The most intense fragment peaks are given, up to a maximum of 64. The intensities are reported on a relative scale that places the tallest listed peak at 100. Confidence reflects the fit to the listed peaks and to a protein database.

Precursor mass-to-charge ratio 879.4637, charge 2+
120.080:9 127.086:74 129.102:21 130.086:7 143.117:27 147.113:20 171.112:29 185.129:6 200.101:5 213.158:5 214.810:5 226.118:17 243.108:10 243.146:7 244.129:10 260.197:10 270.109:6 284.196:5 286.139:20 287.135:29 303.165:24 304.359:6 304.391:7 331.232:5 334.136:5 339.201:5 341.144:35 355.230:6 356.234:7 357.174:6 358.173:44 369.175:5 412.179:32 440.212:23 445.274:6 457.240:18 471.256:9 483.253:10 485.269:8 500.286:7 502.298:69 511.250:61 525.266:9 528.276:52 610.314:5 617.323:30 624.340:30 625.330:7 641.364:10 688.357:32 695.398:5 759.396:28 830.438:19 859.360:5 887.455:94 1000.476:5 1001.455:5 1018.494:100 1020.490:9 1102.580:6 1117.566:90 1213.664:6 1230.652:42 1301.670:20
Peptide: AVDK[+43.0058]AIVMGAAADGNALK
Est. probability: 0.90
Chemical formula: C74H128N22O25S | Bonds covered: 16 of 17 | Protein: Peridinin-chlorophyll a-binding protein (PCP, A0A2U8YM09) | Precursor neutral mass: 1756.913 Da
Peak identities:
129.102 → y1-18
130.086 → y1-17
143.117 → a2
147.113 → y1
171.112 → b2
185.129 → int(AI)
200.101 → int(GAA)
213.158 → int(IV)
243.108 → int(GNA)
243.146 → int(K[+43.0058]A)
260.197 → y2
284.196 → int(AIV)
286.139 → b3
287.135 → int(DK[+43.0058])
331.232 → y3
358.173 → int(DK[+43.0058]A)
440.212 → b4-17
445.274 → y4
457.240 → b4
471.256 → int(DK[+43.0058]AI)
485.269 → y5-17
502.298 → y5
511.250 → b5-17
528.276 → b5
617.323 → y6
624.340 → b6-17
641.364 → b6
688.357 → y7
759.396 → y8
830.438 → y9
887.455 → y10
1000.476 → y11-18
1018.494 → y11
1117.566 → y12
1230.652 → y13
1301.670 → y14

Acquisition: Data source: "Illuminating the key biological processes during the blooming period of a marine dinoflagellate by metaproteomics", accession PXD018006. Origin (species): Prorocentrum donghaiense. The sample: material: cells (field phytoplankton); setting: coastal sea, dinoflagellate bloom area; extract: tryptic peptides, high-pH reversed-phase fraction. The protease here was trypsin. The spectra come from Q Exactive HF, and fragmentation was by HCD.